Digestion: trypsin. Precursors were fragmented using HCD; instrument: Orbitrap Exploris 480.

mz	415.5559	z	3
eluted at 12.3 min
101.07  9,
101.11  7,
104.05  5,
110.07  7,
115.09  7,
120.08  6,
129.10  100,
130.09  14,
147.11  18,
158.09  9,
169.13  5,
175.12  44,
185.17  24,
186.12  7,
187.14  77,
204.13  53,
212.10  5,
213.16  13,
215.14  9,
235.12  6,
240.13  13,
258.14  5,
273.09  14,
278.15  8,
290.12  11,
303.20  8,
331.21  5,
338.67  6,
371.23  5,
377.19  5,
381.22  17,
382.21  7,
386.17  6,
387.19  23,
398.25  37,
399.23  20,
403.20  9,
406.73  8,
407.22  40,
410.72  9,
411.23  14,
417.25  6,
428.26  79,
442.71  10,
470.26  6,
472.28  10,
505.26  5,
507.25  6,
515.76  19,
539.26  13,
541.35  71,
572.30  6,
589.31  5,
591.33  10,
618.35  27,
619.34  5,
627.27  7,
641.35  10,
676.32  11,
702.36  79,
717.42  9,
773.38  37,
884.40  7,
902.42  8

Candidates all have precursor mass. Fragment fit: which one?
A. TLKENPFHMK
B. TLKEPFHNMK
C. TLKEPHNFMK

C fits best. How many b and y ions does each candidate match? 9 for A, 11 for B and 13 for C.

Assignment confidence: 99%
Peak annotations: {"imm(K)": 101.11, "imm(M)": 104.05, "imm(H)": 110.07, "imm(F)": 120.08, "y1-H2O": 129.10, "y1-NH3": 130.09, "y1": 147.11, "a2": 187.14, "b2": 215.14, "y2": 278.15, "y5²⁺": 338.67, "internal LKE": 371.23, "y6²⁺": 387.19, "b7²⁺": 410.72, "y7-H2O²⁺": 442.71, "b4": 472.28, "y8-NH3²⁺": 507.25, "y8²⁺": 515.76, "y4": 539.26, "y9²⁺": 572.30, "internal PHNFM": 627.27, "y5": 676.32, "y6": 773.38, "y7-H2O": 884.40, "y7": 902.42}